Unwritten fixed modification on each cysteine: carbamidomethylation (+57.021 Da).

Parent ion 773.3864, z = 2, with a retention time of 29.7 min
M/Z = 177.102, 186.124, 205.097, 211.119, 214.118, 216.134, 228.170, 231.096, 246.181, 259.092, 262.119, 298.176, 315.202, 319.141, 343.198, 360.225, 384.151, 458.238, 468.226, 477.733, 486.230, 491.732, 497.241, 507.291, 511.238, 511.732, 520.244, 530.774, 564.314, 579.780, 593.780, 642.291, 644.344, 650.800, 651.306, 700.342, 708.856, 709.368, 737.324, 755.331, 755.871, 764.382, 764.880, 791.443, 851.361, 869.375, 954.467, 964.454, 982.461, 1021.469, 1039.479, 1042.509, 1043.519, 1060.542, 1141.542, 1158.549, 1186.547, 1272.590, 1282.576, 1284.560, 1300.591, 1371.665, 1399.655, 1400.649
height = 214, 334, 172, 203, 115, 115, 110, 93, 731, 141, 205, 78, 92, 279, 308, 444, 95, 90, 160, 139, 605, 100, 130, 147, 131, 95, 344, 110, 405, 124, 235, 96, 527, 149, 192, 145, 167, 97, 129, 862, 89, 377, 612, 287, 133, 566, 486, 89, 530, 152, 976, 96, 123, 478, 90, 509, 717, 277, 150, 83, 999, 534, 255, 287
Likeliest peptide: EEARPGDNIGFNVK [0.99]
Modifications: none | Formula: C66H104N20O23 | Calculated mass: 1544.7583 Da | Precursor mass error: -0.0 ppm | Matched intensity: 90% | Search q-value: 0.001 | Neutral mass: 1544.758 Da
Annotated peaks:
246.18	y2 +VK
360.23	y3 +N
507.29	y4 +F
564.31	y5 +G
791.44	y7 +NI
1060.54	y10 +PGD
530.77	y10^2
644.34	y12^2 +AR
259.09	b2 +EE
486.23	b4 +AR
755.33	b7 +PGD
869.38	b8 +N
982.46	b9 +I
491.73	b9^2
1039.48	b10 +G
520.24	b10^2
1186.55	b11 +F
593.78	b11^2
1300.59	b12 +N
650.80	b12^2
1399.66	b13 +V
228.17	y2-H2O
343.20	y3-NH3
1043.52	y10-NH3
737.32	b7-H2O
851.36	b8-H2O
964.45	b9-H2O
1021.47	b10-H2O
511.24	b10-H2O^2
511.73	b10-NH3^2
1282.58	b12-H2O
642.29	b12-NH3^2
231.10	a2
458.24	a4
954.47	a9
1158.55	a11
1272.59	a12
1371.67	a13
764.38	parent-H2O^2
764.88	parent-NH3^2
177.10	internal-GF-CO
186.12	internal-NV-CO
205.10	internal-GF
214.12	internal-NV
262.12	internal-FN
319.14	internal-GFN
384.15	internal-PGDN
651.31	b12^2 M+1
1400.65	b13 M+1

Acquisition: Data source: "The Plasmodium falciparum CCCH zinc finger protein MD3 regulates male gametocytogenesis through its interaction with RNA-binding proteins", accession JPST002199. Conditions of this sample: organism: Plasmodium falciparum. Protein digestion was performed with trypsin. MS2 fragmentation method: HCD.